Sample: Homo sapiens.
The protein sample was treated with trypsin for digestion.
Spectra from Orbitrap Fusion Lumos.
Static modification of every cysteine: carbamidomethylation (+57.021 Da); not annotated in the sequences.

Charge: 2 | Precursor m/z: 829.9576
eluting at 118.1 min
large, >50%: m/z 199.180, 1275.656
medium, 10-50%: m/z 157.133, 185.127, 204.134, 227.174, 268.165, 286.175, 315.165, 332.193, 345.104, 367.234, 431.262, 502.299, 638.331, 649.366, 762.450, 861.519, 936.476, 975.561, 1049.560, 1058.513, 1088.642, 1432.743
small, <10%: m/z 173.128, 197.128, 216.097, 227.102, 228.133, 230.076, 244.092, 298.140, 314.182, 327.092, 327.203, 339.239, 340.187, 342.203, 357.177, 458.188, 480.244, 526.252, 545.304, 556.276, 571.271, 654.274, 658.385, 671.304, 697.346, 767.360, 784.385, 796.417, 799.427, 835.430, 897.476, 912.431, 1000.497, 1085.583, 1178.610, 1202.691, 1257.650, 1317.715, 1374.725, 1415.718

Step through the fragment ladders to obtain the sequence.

The precursor, m/z 829.9576 with charge state 2+, has neutral mass 1657.901 Da.

y ions: C-terminus first, starting mass water plus a proton (19.018):
y2 204.134: +185.116 = a gap that may be G + K (this step gives no order)
y3 332.193: +128.059 = Q
y4 431.262: +99.069 = V
y5 502.299: +71.037 = A
y6 649.366: +147.067 = F
y7 762.450: +113.084 = L/I
y8 861.519: +99.069 = V
y9 975.561: +114.042 = N
y10 1088.642: +113.081 = L/I
y11 1202.691: +114.049 = N
y12 1317.715: +115.024 = possibly D
y13 1432.743: +115.028 = D
From the last y ion to the intact peptide (MH+): 226.16 = possibly L/I + L/I

b ladder, read from the N-terminal end, beginning with a proton (1.007):
b2 227.174: +226.167 = possibly L/I + L/I
b3 342.203: +115.029 = D
b5 571.271: +229.068 = a gap that may be D + N (this step gives no order)

Sequence with mass gaps: {226.167}D{115.024}NLNVLFAVQ{185.116}. Each L may be isoleucine.

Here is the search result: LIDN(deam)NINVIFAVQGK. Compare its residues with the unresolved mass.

Gap 226.167 -> LI (226.168)
Gap 115.024 -> N(deam) (115.027)
Gap 185.116 -> GK (185.116)
The whole peptide comes to 1657.904 Da, against 1657.901 measured.

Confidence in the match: highly likely, 85%
Not ruled out: LIDNN(deam)INVIFAVQGK (less likely, 15%)
Matched peaks (top candidate):
199.18  a(2)
649.37  y(6)
762.45  y(7)
975.56  y(9)
1432.74  y(13)
332.19  y(3)
431.26  y(4)
502.30  y(5)
1088.64  y(10)
345.10  DN(deam)N internal
204.13  y(2)
227.17  b(2)
861.52  y(8)
315.17  y(3)-17
458.19  IDN(deam)N internal
314.18  y(3)-18
327.20  INV internal
1317.72  y(12)
342.20  b(3)
228.13  NI internal
571.27  b(5)
1202.69  y(11)
1415.72  y(13)-17
230.08  N(deam)N internal